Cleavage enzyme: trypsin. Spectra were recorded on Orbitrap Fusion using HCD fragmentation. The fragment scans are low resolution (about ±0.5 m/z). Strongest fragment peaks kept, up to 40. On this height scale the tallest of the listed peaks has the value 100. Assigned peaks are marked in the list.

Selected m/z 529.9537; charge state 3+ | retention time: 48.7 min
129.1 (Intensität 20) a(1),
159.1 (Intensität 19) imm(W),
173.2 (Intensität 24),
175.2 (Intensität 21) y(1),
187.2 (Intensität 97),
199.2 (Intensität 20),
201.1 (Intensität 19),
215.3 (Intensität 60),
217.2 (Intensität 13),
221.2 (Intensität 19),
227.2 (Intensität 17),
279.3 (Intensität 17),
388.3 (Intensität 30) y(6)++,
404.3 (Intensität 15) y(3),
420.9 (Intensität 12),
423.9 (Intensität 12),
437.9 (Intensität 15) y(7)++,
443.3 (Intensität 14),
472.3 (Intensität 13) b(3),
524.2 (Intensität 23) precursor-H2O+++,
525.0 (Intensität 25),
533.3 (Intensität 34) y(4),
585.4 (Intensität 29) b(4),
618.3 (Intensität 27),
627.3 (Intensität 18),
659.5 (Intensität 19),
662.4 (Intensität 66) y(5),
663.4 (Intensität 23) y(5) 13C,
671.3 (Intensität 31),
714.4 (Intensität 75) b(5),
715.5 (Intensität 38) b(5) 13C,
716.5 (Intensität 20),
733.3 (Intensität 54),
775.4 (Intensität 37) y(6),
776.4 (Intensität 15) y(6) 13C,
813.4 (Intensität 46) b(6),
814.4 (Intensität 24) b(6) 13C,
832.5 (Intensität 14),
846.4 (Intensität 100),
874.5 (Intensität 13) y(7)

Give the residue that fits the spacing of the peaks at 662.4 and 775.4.
Difference 113.0, in line with leucine or isoleucine (L/I) (residue mass 113.1).

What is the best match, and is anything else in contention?
REWLEVLEETKR
Reliability: 99%